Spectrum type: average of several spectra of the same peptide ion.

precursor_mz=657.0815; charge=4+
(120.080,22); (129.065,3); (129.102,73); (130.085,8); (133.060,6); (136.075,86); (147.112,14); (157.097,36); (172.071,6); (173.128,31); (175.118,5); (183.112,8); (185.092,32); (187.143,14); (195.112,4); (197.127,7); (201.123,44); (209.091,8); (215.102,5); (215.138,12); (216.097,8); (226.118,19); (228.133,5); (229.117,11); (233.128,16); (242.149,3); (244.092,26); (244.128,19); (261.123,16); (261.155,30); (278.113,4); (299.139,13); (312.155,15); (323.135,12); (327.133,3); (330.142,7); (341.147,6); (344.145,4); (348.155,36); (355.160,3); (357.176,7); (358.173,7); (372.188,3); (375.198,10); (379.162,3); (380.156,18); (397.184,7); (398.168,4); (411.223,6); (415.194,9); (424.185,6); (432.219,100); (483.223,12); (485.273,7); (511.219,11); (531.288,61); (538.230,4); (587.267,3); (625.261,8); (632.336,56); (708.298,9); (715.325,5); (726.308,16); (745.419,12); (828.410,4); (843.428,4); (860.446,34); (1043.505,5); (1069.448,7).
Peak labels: 147.11 = y_1 +K; 261.16 = y_2 +N; 375.20 = y_3 +N; 432.22 = y_4 +G; 531.29 = y_5 +V; 632.34 = y_6 +T; 745.42 = y_7 +L; 860.45 = y_8 +D; 185.09 = b_2 +SP; 348.16 = b_3 +Y; 511.22 = b_4 +Y; 625.26 = b_5 +N; 726.31 = b_6 +T; 1069.45 = b_9 +IDD; 129.10 = y_1-H2O; 130.09 = y_1-NH3; 244.13 = y_2-NH3; 358.17 = y_3-NH3; 415.19 = y_4-NH3; 330.14 = b_3-H2O; 708.30 = b_6-H2O; 157.10 = a_2; 483.22 = a_4; 172.07 = internal GN; 173.13 = internal TV-CO; 183.11 = internal TV-H2O; 187.14 = internal TI-CO; 197.13 = internal TI-H2O; 201.12 = internal TV; 215.10 = internal VD; 215.14 = internal TI; 216.10 = internal NT; 229.12 = internal ID; 233.13 = internal PY-CO; 242.15 = internal QI; 244.09 = internal DQ; 261.12 = internal PY; 278.11 = internal YN; 299.14 = internal YY-CO; 327.13 = internal YY; 344.15 = internal IDD; 357.18 = internal DQI; 372.19 = internal KDQ; 379.16 = internal YNT; 424.19 = internal PYY; 485.27 = internal LKDQ; 538.23 = internal PYYN; 136.08 = imm. Y
Proposed peptide: SPYYNTIDDLKDQIVDLTVGNNK
Chance of being right: 0.99
Calculated mass: 2624.2970 Da
Matched intensity: 85%
Bond coverage: 14 of 22
Protein match: Keratin, type I cytoskeletal 9 (KRT9, P35527)
Protein positions: 202-224
Residues whose order the peaks leave open: S1-P2, I7-D9, L10-V15

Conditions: The specimen is from Homo sapiens. Fragmentation mode: HCD.